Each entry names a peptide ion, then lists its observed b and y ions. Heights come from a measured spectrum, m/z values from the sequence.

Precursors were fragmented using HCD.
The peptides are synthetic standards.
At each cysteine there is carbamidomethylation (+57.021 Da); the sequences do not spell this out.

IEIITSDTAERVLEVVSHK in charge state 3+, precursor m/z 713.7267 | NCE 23
[
147.113 (26) [y1]
243.134 (657) [b2]
356.218 (299) [b3]
371.204 (20) [y3]
469.302 (111) [b4]
569.341 (28) [y5]
570.350 (41) [b5]
598.343 (17) [y10++]
615.322 (35) [b11++]
633.862 (13) [y11++]
664.856 (51) [b12++]
684.386 (71) [y12++]
698.383 (48) [y6]
741.899 (78) [y13++]
772.409 (19) [b7]
785.415 (193) [y14++]
785.920 (190) [b14++]
835.939 (714) [y15++]
884.988 (14) [b16++]
892.481 (636) [y16++]
949.023 (999) [y17++]
1013.544 (146) [y18++]
1328.706 (13) [b12]
]

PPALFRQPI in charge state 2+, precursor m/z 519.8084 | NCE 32
[
132.102 (17) [y1]
195.113 (55) [b2]
229.155 (164) [y2]
266.150 (46) [b3]
341.705 (14) [b6++]
357.213 (49) [y3]
379.234 (30) [b4]
387.237 (18) [y6++]
405.735 (74) [b7++]
422.756 (7) [y7++]
471.282 (557) [y8++]
513.314 (68) [y4]
526.302 (11) [b5]
660.383 (292) [y5]
682.404 (24) [b6]
773.467 (420) [y6]
810.462 (29) [b7]
844.504 (593) [y7]
941.557 (999) [y8]
]

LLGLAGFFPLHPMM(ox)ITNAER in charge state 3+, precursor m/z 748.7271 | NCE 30
[
175.119 (86) [y1]
227.175 (355) [b2]
245.124 (6) [y4++]
284.197 (701) [b3]
375.199 (10) [y3]
397.281 (69) [b4]
468.318 (35) [b5]
489.242 (11) [y4]
525.340 (9) [b6]
539.755 (83) [y9++]
590.289 (31) [y5]
608.284 (171) [y10++]
703.373 (27) [y6]
713.352 (718) [y12++]
771.404 (36) [b14++]
786.887 (436) [y13++]
850.409 (28) [y7]
860.421 (145) [y14++]
888.932 (930) [y15++]
924.450 (999) [y16++]
980.992 (114) [y17++]
1009.503 (782) [y18++]
1066.045 (38) [y19++]
1078.502 (608) [y9]
1215.561 (114) [y10]
1328.645 (13) [y11]
1425.698 (131) [y12]
1572.766 (11) [y13]
]

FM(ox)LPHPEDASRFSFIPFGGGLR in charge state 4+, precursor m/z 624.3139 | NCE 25
[
175.119 (87) [y1]
295.111 (237) [b2]
352.198 (999) [y7++]
402.246 (66) [y4]
408.195 (112) [b3]
459.267 (478) [y5]
560.261 (118) [b14+++]
597.956 (190) [b15+++]
606.336 (244) [y6]
618.316 (452) [y17+++]
630.307 (69) [b16+++]
642.307 (247) [b5]
664.003 (216) [y18+++]
696.353 (343) [y19+++]
703.389 (837) [y7]
734.048 (737) [y20+++]
766.354 (84) [b13++]
783.060 (370) [y21+++]
813.923 (57) [y15++]
839.888 (518) [b14++]
896.430 (986) [b15++]
926.971 (254) [y17++]
995.500 (61) [y18++]
]

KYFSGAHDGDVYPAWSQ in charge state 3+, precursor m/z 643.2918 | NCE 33
[
147.076 (999) [y1]
234.108 (885) [y2]
292.166 (33) [b2]
396.195 (17) [b7++]
420.188 (62) [y3]
439.234 (12) [b3]
453.709 (15) [b8++]
482.220 (14) [b9++]
539.733 (352) [b10++]
588.278 (122) [y5]
589.267 (309) [b11++]
654.325 (26) [b6]
670.799 (211) [b12++]
719.325 (98) [b13++]
754.844 (85) [b14++]
791.383 (28) [b7]
891.400 (16) [b16++]
906.410 (24) [b8]
1078.459 (53) [b10]
1177.527 (75) [b11]
1340.591 (82) [b12]
]

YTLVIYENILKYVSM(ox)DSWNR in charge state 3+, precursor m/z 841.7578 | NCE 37
[
175.119 (227) [y1]
238.124 (55) [y3++]
265.118 (743) [b2]
289.162 (113) [y2]
378.202 (332) [b3]
475.241 (143) [y3]
477.271 (225) [b4]
562.273 (999) [y4]
651.301 (150) [y10++]
677.300 (221) [y5]
821.406 (61) [y13++]
824.336 (92) [y6]
911.368 (443) [y7]
967.459 (160) [y15++]
1010.436 (275) [y8]
1024.001 (120) [y16++]
1173.499 (542) [y9]
1301.594 (179) [y10]
1414.678 (242) [y11]
]

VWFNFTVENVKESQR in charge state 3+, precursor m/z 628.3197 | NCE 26
[
175.119 (9) [y1]
286.155 (353) [b2]
303.178 (5) [y2]
324.177 (3) [y5++]
373.711 (2) [y6++]
390.210 (26) [y3]
430.733 (10) [y7++]
433.223 (28) [b3]
495.254 (18) [y8++]
519.252 (30) [y4]
544.788 (30) [y9++]
547.266 (9) [b4]
595.312 (153) [y10++]
647.347 (31) [y5]
668.846 (143) [y11++]
694.335 (7) [b5]
725.868 (280) [y12++]
746.416 (9) [y6]
790.891 (69) [b13++]
799.402 (999) [y13++]
860.458 (24) [y7]
892.442 (86) [y14++]
989.501 (36) [y8]
1088.569 (17) [y9]
1189.617 (15) [y10]
1336.686 (5) [y11]
1450.729 (1) [y12]
]

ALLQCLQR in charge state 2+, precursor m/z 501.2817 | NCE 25
[
175.119 (123) [y1]
185.128 (642) [b2]
298.213 (178) [b3]
303.178 (120) [y2]
352.679 (172) [y5++]
409.221 (791) [y6++]
416.262 (131) [y3]
426.271 (48) [b4]
465.763 (125) [y7++]
576.292 (730) [y4]
586.302 (30) [b5]
699.386 (22) [b6]
704.351 (975) [y5]
817.435 (999) [y6]
827.444 (18) [b7]
930.519 (21) [y7]
]

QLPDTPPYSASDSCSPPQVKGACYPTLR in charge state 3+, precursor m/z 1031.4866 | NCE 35
[
175.119 (306) [y1]
242.150 (217) [b2]
288.203 (60) [y2]
325.187 (73) [y5++]
339.203 (51) [b3]
389.251 (28) [y3]
486.303 (377) [y4]
533.279 (123) [y9++]
555.277 (35) [b5]
649.367 (139) [y5]
695.369 (196) [y12++]
743.895 (625) [y13++]
809.397 (176) [y6]
880.435 (122) [y7]
910.943 (79) [y16++]
937.456 (999) [y8]
1011.972 (53) [y18++]
1065.551 (636) [y9]
1091.007 (100) [y20++]
1164.619 (276) [y10]
1221.065 (110) [y22++]
1269.591 (255) [y23++]
1292.678 (93) [y11]
1389.731 (396) [y12]
1486.783 (532) [y13]
1573.816 (123) [y14]
1733.846 (39) [y15]
1820.878 (66) [y16]
]

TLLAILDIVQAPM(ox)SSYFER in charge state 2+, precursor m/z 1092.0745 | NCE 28
[
175.119 (96) [y1]
215.139 (204) [b2]
304.162 (30) [y2]
328.223 (346) [b3]
399.260 (617) [b4]
451.230 (43) [y3]
512.344 (413) [b5]
625.428 (136) [b6]
701.325 (34) [y5]
740.455 (545) [b7]
788.357 (38) [y6]
853.539 (222) [b8]
952.608 (104) [b9]
1032.446 (999) [y8]
1103.483 (621) [y9]
1151.703 (118) [b11]
1231.541 (477) [y10]
1330.610 (449) [y11]
1443.694 (43) [y12]
1558.721 (119) [y13]
1671.805 (43) [y14]
]

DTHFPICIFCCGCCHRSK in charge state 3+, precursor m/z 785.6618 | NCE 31
[
147.113 (113) [y1]
217.082 (27) [b2]
234.145 (56) [y2]
354.141 (699) [b3]
390.246 (61) [y3]
424.187 (29) [y6++]
436.192 (32) [b7++]
501.209 (200) [b4]
527.305 (52) [y4]
686.262 (86) [y10++]
687.336 (33) [y5]
711.346 (72) [b6]
742.804 (45) [y11++]
822.820 (217) [y12++]
847.366 (33) [y6]
871.377 (94) [b7]
879.362 (99) [y13++]
904.388 (116) [y7]
927.888 (999) [y14++]
984.461 (76) [b8]
1001.422 (341) [y15++]
1064.418 (127) [y8]
1224.449 (167) [y9]
1371.517 (163) [y10]
1484.601 (62) [y11]
1644.632 (49) [y12]
]

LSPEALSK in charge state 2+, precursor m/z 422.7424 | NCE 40
[
147.113 (999) [y1]
201.123 (630) [b2]
234.145 (757) [y2]
298.176 (96) [b3]
322.684 (676) [y6++]
347.229 (310) [y3]
418.266 (722) [y4]
498.256 (222) [b5]
547.309 (652) [y5]
644.361 (403) [y6]
731.393 (126) [y7]
]

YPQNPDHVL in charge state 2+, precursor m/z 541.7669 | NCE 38
[
132.102 (132) [y1]
231.170 (353) [y2]
261.123 (376) [b2]
290.658 (73) [y5++]
368.229 (509) [y3]
389.182 (172) [b3]
426.685 (280) [b7++]
460.235 (343) [y8++]
483.256 (100) [y4]
503.225 (339) [b4]
580.309 (735) [y5]
600.278 (37) [b5]
694.352 (420) [y6]
715.305 (999) [b6]
822.410 (164) [y7]
852.363 (466) [b7]
919.463 (198) [y8]
]